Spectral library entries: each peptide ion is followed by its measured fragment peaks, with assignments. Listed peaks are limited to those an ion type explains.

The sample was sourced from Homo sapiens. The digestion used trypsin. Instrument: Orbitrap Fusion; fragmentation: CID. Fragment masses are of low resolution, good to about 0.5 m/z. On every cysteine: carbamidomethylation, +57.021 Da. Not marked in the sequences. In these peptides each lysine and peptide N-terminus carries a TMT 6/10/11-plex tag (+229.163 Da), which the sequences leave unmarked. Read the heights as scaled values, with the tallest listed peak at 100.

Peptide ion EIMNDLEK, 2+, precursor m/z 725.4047
331.25  14 [a1], 359.29  37 [b1], 360.20  4 [b1 M+1], 376.28  36 [y1], 377.21  3 [y1 M+1], 444.27  8 [a2]
472.34  25 [b2], 473.29  4 [b2 M+1], 505.36  15 [y2], 575.28  3 [a3], 603.30  20 [b3], 604.38  4 [b3 M+1]
618.37  100 [y3], 619.44  11 [y3 M+1], 689.41  11 [a4], 733.38  9 [y4], 832.27  94 [b5], 833.47  14 [b5 M+1]
847.36  23 [y5], 848.54  5 [y5 M+1], 945.24  13 [b6], 946.36  3 [b6 M+1], 978.44  53 [y6], 1074.49  38 [b7]
1091.31  30 [y7], 1092.27  19 [y7 M+1]
Estimated confidence: very high